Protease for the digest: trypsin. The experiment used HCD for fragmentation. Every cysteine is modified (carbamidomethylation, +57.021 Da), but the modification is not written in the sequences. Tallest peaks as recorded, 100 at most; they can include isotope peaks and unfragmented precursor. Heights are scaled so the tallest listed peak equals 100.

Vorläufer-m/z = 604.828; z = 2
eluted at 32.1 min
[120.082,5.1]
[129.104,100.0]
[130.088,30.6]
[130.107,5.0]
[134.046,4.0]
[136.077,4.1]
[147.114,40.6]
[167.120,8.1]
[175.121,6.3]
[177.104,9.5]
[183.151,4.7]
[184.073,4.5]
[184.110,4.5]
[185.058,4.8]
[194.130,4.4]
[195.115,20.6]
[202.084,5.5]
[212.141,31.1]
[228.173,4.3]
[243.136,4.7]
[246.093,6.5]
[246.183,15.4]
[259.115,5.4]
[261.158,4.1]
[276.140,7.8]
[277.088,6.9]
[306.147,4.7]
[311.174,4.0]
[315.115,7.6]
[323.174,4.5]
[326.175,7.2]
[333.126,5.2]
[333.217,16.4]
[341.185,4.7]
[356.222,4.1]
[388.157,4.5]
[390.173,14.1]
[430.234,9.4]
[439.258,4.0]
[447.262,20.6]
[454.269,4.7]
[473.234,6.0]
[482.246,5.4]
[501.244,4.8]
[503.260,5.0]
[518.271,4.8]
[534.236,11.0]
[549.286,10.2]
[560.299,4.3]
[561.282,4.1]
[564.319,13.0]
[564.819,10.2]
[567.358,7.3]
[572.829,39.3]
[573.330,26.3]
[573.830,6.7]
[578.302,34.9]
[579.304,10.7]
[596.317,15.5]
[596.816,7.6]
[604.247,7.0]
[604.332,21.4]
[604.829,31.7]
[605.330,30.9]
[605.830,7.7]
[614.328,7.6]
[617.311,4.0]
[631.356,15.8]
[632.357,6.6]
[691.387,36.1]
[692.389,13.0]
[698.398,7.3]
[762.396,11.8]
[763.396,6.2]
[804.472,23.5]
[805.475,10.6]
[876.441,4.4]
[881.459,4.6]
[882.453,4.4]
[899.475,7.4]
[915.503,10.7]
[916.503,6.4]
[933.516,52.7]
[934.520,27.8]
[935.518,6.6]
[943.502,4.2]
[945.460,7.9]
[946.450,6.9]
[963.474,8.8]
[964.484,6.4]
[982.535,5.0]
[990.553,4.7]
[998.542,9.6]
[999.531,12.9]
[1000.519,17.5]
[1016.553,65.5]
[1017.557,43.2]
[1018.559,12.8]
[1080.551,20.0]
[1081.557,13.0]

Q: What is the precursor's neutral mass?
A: Multiplying (m/z − 1.00728) by 2 gives a neutral mass of 1207.641 Da.

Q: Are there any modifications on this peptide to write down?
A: Yes, it is modified: oxidation on M2.

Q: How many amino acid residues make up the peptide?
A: It has 10 residues.

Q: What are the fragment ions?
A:
  147.114 y_1
  246.183 y_2
  333.217 y_3
  447.262 y_4
  578.302 y_5
  691.387 y_6
  804.472 y_7
  933.516 y_8
  1080.551 y_9
  276.140 b_2
  518.271 b_4
  631.356 b_5
  762.396 b_6
  876.441 b_7
  963.474 b_8
  129.104 y_1-H2O
  130.088 y_1-NH3
  228.173 y_2-H2O
  430.234 y_4-NH3
  915.503 y_8-H2O
  1016.553 y_9-CH4SO
  212.141 b_2-CH4SO
  259.115 b_2-NH3
  341.185 b_3-CH4SO
  388.157 b_3-NH3
  454.269 b_4-CH4SO
  501.244 b_4-NH3
  567.358 b_5-CH4SO
  614.328 b_5-NH3
  698.398 b_6-CH4SO
  899.475 b_8-CH4SO
  945.460 b_8-H2O
  946.450 b_8-NH3
  473.234 b_8-H2O 2+
  998.542 b_9-CH4SO
  572.829 precursor-CH4SO 2+
  596.317 precursor-NH3 2+
  604.829 precursor 2+
  184.073 internal NS-H2O
  202.084 internal NS
  243.136 internal EL
  246.093 internal MN
  277.088 internal M(+15.99)E
  315.115 internal MNS-H2O
  333.126 internal MNS
  356.222 internal ELL
  390.173 internal M(+15.99)EL
  503.260 internal M(+15.99)ELL
  130.107 y_1-H2O M+1
  573.330 precursor-CH4SO 2+ M+1
  573.830 precursor-CH4SO 2+ M+2
  579.304 y_5 M+1
  596.816 precursor-NH3 2+ M+1
  605.330 precursor 2+ M+1
  605.830 precursor 2+ M+2
  632.357 b_5 M+1
  692.389 y_6 M+1
  763.396 b_6 M+1
  805.475 y_7 M+1
  916.503 y_8-H2O M+1
  934.520 y_8 M+1
  935.518 y_8 M+2
  964.484 b_8 M+1
  1017.557 y_9-CH4SO M+1
  1018.559 y_9-CH4SO M+2
  1081.557 y_9 M+1

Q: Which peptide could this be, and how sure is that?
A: KM(+15.99)ELLMNSVK
Match probability: 99%

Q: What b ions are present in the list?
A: b2, b4, b5, b6, b7 and b8.

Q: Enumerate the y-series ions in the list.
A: y1, y2, y3, y4, y5, y6, y7, y8 and y9.

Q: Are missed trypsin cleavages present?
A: Missed after K1; count 1.